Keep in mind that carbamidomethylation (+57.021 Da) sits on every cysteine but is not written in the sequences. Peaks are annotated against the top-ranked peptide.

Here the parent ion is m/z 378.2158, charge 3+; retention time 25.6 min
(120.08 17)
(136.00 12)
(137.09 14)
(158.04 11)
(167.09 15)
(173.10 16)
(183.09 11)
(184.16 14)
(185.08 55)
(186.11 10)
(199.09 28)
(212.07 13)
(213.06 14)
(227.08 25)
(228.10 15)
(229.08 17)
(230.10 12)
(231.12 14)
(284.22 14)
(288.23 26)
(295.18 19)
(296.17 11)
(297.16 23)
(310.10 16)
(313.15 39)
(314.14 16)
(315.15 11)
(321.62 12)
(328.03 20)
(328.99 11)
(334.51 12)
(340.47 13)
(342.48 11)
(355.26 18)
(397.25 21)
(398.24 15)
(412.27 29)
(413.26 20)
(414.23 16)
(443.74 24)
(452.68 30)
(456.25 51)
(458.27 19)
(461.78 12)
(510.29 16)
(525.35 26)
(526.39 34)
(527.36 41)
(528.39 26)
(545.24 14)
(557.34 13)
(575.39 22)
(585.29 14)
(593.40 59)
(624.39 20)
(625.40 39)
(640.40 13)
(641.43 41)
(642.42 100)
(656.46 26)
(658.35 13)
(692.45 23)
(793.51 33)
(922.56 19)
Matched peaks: 185.08 [y(1) +R[+10.0083]], 284.22 [y(2) +V], 355.26 [y(3) +A], 456.25 [y(4) +T], 593.40 [y(5) +H], 297.16 [y(5)^2], 692.45 [y(6) +V], 793.51 [y(7) +T], 397.25 [y(7)^2], 922.56 [y(8) +E], 461.78 [y(8)^2], 510.29 [y(9)^2 +P]
Candidates:
* LPETVHTAVR[+10.0083], almost certain
Formula: C43[13C]6H83N11[15N]4O15; Precursor error: -1.8 ppm; Matched intensity: 24%; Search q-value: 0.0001; Protein match: Transportin-3 (TNPO3, Q9Y5L0); Taxon: Homo sapiens; Precursor neutral mass: 1131.626 Da; Stretches of unproven order: none

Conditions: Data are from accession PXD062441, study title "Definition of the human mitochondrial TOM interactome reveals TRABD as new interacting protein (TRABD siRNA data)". The biological material was derived from Homo sapiens. Recorded for this sample: strain: HEK293 Flp-In T-REx; material: whole cell lysate; medium: SILAC DMEM high glucose with 10% dialyzed FBS; time: 72 h after siRNA transfection; silac mix: TRABD siRNA versus non-targeting siRNA. Cleavage enzyme: trypsin. Instrument and fragmentation method: Orbitrap Ascend, HCD. Fragment masses are of low resolution, good to about 0.5 m/z.